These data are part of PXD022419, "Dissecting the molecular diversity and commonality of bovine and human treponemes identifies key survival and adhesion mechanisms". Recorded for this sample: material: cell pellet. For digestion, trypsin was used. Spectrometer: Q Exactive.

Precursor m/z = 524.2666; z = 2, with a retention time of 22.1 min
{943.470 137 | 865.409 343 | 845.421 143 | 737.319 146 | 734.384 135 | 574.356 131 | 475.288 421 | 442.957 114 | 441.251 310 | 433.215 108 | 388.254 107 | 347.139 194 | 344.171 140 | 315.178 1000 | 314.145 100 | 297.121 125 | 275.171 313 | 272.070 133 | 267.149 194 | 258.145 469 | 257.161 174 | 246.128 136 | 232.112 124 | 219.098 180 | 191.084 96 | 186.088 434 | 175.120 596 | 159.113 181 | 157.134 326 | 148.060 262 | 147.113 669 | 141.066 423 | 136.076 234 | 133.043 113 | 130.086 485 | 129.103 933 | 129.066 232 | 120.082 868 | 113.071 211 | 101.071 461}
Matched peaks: Imm-Q = 101.071; y1-H2O = 129.103; y1-NH3 = 130.086; Imm-C(cam) = 133.043; y1 = 147.113; b2 = 186.088; y2-H2O = 257.161; y2-NH3 = 258.145; y2 = 275.171; b3-NH3 = 297.121; b3 = 314.145; C(+57.02)VS internal = 347.139; y3 = 388.254; y4 = 475.288; y5 = 574.356; y6 = 734.384; y7-NH3 = 845.421
Peptide: NAQC(+57.02)VSLQK - 99%
Modified residues: carbamidomethylation on C4
Chemical formula: C42H74N14O15S
Precursor error: +0.7 ppm
Explained intensity: 45%
Backbone bonds with an ion: 7 of 8
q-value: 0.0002
Stretches of unproven order: N1-A2